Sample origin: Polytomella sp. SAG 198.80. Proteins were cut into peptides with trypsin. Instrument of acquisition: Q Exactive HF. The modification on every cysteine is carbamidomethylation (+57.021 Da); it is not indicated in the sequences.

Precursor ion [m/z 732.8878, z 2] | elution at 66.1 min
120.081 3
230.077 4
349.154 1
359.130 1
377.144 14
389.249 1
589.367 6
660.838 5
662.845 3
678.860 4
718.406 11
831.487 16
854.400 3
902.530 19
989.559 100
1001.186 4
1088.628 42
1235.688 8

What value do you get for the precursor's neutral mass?
Computed: 1463.761 Da. Method: (m/z − 1.00728) × 2.

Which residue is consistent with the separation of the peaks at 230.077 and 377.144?
The observed gap, 147.067, agrees with the residue mass of phenylalanine (F), 147.068.

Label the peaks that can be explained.
389.249 = y3, 589.367 = y5, 718.406 = y6, 831.487 = y7, 902.530 = y8, 989.559 = y9, 1088.628 = y10, 1235.688 = y11, 230.077 = b2, 377.144 = b3, 359.130 = b3-18, 349.154 = a3, 120.081 = imm. F

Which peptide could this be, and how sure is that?
NDFVSALESLLTR (confident)

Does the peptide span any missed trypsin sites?
None present.

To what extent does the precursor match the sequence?
theoretical_mz=732.8883; error=-0.7 ppm.

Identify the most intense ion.
Assignment for m/z 989.559: y9, i.e. the last 9 residues (SALESLLTR), charge 1+.

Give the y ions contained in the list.
y3, y5, y6, y7, y8, y9, y10 and y11.